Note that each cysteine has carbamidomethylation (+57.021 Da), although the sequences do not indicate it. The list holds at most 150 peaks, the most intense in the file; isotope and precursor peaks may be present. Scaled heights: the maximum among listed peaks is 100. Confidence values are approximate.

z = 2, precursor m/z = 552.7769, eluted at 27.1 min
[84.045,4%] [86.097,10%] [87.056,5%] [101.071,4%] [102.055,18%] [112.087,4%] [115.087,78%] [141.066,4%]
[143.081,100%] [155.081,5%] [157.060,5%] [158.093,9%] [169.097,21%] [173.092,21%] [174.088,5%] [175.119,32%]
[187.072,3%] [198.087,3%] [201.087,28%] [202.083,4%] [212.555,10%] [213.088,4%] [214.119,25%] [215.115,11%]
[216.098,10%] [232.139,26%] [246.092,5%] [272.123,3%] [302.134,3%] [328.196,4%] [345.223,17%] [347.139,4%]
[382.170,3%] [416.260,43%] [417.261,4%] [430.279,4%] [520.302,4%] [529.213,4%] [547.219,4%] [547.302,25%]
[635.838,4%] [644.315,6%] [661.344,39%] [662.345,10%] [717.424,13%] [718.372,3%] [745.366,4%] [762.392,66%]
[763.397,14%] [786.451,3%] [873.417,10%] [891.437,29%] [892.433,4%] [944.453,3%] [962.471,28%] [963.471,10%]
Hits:
1. AAAETNMALGR: 0.99
Modifications: none | Calculated mass: 1103.5393 Da | Precursor error: -0.1 ppm | Intensity explained: 87% | Bond coverage: 9 of 10 | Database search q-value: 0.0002 | Precursor neutral mass: 1103.539 Da
Labelled peaks:
m/z 84.05: imm. E-H2O
m/z 86.10: imm. L/I
m/z 87.06: imm. N
m/z 102.06: imm. E
m/z 112.09: imm. R-NH3
m/z 115.09: a2
m/z 143.08: b2
m/z 158.09: y1-NH3
m/z 173.09: int(AE-CO)
m/z 175.12: y1
m/z 198.09: int(TN-H2O)
m/z 201.09: int(AE)
m/z 214.12: b3
m/z 215.12: y2-NH3
m/z 216.10: int(TN)
m/z 232.14: y2
m/z 246.09: int(NM)
m/z 272.12: int(AAE)
m/z 302.13: int(AET)
m/z 328.20: y3-NH3
m/z 345.22: y3
m/z 347.14: int(TNM)
m/z 416.26: y4
m/z 417.26: y4 isotope
m/z 547.30: y5
m/z 644.32: y6-NH3
m/z 661.34: y6
m/z 662.35: y6 isotope
m/z 745.37: y7-NH3
m/z 762.39: y7
m/z 763.40: y7 isotope
m/z 873.42: b9
m/z 891.44: y8
m/z 892.43: y8 isotope
m/z 944.45: y9-H2O
m/z 962.47: y9
m/z 963.47: y9 isotope

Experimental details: Species: Hyphomicrobium sp. MC8b. Digestion: trypsin. The experiment used Q Exactive HF as its mass spectrometer.